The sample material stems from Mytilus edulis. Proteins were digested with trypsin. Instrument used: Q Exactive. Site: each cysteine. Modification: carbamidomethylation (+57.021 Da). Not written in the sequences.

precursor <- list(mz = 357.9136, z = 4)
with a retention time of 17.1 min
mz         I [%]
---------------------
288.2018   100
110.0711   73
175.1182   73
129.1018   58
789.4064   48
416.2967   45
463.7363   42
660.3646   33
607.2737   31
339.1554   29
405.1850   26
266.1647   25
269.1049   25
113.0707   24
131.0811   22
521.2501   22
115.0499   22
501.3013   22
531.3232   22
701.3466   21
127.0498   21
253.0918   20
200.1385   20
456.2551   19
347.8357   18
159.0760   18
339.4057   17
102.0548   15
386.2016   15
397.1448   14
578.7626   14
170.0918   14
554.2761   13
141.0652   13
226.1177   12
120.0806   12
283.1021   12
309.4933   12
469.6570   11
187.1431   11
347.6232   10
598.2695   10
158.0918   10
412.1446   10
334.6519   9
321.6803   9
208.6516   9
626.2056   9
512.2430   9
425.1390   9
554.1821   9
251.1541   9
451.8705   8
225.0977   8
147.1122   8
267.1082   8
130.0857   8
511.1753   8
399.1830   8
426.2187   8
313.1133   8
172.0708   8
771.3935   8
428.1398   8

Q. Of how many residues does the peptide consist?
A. Peptide length = 13 residues.

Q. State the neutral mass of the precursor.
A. 1427.625 Da, from (m/z − 1.00728) × 4.

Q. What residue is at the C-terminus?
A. Arginine, written R.

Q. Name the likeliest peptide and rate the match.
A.
#1 GGTGDDHEEDKLR - 0.99

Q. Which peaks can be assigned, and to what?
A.
* 102.0548 = immonium E
* 110.0711 = immonium H
* 115.0499 = b(2)
* 131.0811 = internal GT-28
* 141.0652 = internal GT-18
* 158.0918 = y(1)-17
* 159.0760 = internal GT
* 175.1182 = y(1)
* 200.1385 = y(3)-17^2
* 208.6516 = y(3)^2
* 225.0977 = internal DH-28
* 253.0918 = internal DH
* 266.1647 = y(4)^2
* 267.1082 = internal HE
* 288.2018 = y(2)
* 309.4933 = y(7)^3
* 321.6803 = y(5)-18^2
* 347.8357 = y(8)^3
* 386.2016 = y(6)-18^2
* 405.1850 = y(10)^3
* 416.2967 = y(3)
* 425.1390 = internal GDDH
* 463.7363 = y(7)^2
* 511.1753 = internal DHEE
* 512.2430 = y(8)-18^2
* 521.2501 = y(8)^2
* 531.3232 = y(4)
* 578.7626 = y(9)^2
* 598.2695 = y(10)-18^2
* 607.2737 = y(10)^2
* 660.3646 = y(5)
* 771.3935 = y(6)-18
* 789.4064 = y(6)